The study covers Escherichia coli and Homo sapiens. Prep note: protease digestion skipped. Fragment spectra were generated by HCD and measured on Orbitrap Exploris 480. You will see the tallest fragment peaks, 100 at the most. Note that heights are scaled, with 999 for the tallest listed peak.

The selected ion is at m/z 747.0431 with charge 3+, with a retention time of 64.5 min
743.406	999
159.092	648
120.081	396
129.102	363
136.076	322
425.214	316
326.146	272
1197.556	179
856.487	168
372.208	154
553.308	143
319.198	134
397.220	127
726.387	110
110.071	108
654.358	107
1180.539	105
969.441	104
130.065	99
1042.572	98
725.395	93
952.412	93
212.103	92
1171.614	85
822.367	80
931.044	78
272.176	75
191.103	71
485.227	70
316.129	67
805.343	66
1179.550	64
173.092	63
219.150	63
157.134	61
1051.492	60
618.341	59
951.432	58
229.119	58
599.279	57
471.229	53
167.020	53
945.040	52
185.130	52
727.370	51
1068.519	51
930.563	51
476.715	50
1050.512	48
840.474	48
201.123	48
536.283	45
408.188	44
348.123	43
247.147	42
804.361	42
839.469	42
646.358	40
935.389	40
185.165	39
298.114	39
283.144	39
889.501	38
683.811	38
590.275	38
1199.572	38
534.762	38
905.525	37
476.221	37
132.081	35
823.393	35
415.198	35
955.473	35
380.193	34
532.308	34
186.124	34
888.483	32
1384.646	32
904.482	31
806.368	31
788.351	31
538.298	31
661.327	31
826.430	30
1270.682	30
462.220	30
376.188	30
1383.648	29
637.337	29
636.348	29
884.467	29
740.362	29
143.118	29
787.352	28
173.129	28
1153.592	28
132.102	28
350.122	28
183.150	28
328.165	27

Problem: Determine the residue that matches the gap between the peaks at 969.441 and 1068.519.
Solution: The separation is 99.078, consistent with valine (V) at residue mass 99.068.

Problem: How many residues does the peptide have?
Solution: 19 residues long.

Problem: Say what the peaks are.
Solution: imm(F) at 120.081; imm(Y) at 136.076; imm(W) at 159.092; y2-18 at 173.092; y2 at 191.103; y4-17^2 at 201.123; int PN at 212.103; int FV-28 at 219.150; int VE at 229.119; int FV at 247.147; int EW at 316.129; y3 at 319.198; int PNN at 326.146; int NNV at 328.165; y7^2 at 372.208; int FVE at 376.188; int VEW at 415.198; int PNNV at 425.214; b8-18^2 at 476.221; b8-17^2 at 476.715; b8^2 at 485.227; y5 at 532.308; b9^2 at 534.762; int PNNVK at 553.308; b10-18^2 at 590.275; b10^2 at 599.279; y6 at 646.358; int PNNVKT at 654.358; b11-17^2 at 683.811; y7-18 at 725.395; y7-17 at 726.387; b12-17^2 at 740.362; y7 at 743.406; b7-18 at 804.361; b7-17 at 805.343; b7 at 822.367; y8-17 at 839.469; y8 at 856.487; b8-18 at 951.432; b8-17 at 952.412; b8 at 969.441; y9 at 1042.572; b9-18 at 1050.512; b9-17 at 1051.492; b9 at 1068.519; y10-18 at 1153.592; y10 at 1171.614; b10-18 at 1179.550; b10-17 at 1180.539; b10 at 1197.556; y11 at 1270.682; b11 at 1383.648; b11 iso1 at 1384.646

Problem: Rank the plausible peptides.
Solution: QNKNSSYFVEWIPNNVKTA - 0.99

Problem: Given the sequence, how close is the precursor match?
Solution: With a calculated m/z of 747.0429, the error comes to +0.2 ppm.

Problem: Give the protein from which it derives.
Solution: Tubulin beta-4B chain (TUBB4B, P68371, Homo sapiens), residues 334 to 352 (not unique: other genes encoding it, 3).

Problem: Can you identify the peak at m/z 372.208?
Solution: It is y7^2 at m/z 372.208: the last 7 residues (PNNVKTA), charge 2+.